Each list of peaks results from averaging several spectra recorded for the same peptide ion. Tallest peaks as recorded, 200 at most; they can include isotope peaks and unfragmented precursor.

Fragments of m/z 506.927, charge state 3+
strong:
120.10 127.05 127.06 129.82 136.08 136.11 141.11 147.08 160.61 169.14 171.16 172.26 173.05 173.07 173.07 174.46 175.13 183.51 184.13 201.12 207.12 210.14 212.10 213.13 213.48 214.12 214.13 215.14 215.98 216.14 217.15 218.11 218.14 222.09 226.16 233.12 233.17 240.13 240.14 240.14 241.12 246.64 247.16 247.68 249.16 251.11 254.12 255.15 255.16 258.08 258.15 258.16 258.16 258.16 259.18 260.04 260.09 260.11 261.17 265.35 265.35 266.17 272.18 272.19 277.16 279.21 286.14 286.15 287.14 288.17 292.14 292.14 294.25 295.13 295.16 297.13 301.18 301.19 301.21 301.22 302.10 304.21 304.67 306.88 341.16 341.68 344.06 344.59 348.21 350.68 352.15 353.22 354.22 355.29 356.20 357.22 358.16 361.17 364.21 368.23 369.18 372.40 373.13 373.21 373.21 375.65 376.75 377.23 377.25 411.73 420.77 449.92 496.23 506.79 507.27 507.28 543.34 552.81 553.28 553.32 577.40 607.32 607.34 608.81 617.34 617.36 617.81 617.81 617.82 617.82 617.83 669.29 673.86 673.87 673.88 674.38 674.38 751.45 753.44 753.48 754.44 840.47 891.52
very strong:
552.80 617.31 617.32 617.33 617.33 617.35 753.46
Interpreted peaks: 175.13 is y1, 272.18 is y2, 373.21 is y3, 607.32 is y5, 552.80 is y9++, 617.32 is y10++, 673.86 is y11++, 173.05 is b2, 286.14 is b3, 255.15 is y2-NH3, 356.20 is y3-NH3, 295.16 is y5-H2O++, 608.81 is y10-NH3++, 258.15 is a3
Match: GDIENNRLFSTPR (probable)
Mods: none
Formula: C64H103N21O22
Monoisotopic mass: 1517.7587 Da

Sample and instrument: Species sampled: Zea mays. Fragmentation: CID.